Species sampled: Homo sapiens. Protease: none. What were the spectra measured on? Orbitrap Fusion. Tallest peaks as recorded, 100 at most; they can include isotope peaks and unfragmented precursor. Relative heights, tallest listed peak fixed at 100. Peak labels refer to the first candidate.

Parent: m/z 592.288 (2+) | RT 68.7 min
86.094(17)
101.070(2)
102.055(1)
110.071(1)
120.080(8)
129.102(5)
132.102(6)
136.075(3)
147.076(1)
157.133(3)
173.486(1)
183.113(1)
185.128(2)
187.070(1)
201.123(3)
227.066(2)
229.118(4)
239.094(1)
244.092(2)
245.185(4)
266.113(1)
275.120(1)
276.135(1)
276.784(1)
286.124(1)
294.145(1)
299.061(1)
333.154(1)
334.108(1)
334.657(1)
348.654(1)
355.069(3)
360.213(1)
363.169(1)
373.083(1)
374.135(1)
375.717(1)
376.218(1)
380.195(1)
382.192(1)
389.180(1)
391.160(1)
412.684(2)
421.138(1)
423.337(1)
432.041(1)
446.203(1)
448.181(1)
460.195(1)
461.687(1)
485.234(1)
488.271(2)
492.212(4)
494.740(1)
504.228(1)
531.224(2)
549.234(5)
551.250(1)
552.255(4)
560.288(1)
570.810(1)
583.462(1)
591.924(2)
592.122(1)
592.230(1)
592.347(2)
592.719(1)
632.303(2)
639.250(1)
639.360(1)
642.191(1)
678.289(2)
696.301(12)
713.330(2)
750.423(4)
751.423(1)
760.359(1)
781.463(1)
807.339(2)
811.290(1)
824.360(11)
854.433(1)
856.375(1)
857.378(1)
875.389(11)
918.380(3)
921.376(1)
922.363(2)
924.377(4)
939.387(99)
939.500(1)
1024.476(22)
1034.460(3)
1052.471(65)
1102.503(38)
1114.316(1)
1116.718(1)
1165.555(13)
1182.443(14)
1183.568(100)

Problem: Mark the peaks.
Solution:
132.102 y1
245.185 y2
360.213 y3
488.271 y4
363.169 b3
492.212 b4
549.234 b5
275.120 b5 2+
696.301 b6
348.654 b6 2+
824.360 b7
412.684 b7 2+
939.387 b8
1052.471 b9
485.234 b5-CH4SO
531.224 b5-H2O
266.113 b5-H2O 2+
632.303 b6-CH4SO
678.289 b6-H2O
760.359 b7-CH4SO
807.339 b7-NH3
875.389 b8-CH4SO
921.376 b8-H2O
922.363 b8-NH3
461.687 b8-NH3 2+
1034.460 b9-H2O
1024.476 a9
560.288 p-CH4SO 2+
1183.568 p
187.070 EG internal
201.123 DL-CO internal
229.118 DL internal
244.092 QD internal
276.135 FQ internal
333.154 GFQ internal
334.108 M(ox)EG internal
391.160 FQD internal
421.138 SM(ox)EG internal
448.181 GFQD internal
86.094 imm. L/I
101.070 imm. Q
102.055 imm. E
120.080 imm. F

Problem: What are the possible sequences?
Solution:
1. KSM(ox)EGFQDLL: almost certain

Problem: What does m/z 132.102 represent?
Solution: mz=132.102; ion=y1; description=the last residue (L), charge 1+

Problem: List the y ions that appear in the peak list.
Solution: y1, y2, y3 and y4.

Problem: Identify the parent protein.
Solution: Solute carrier family 12 member 6 (SLC12A6, Q9UHW9), residues 1063 to 1072.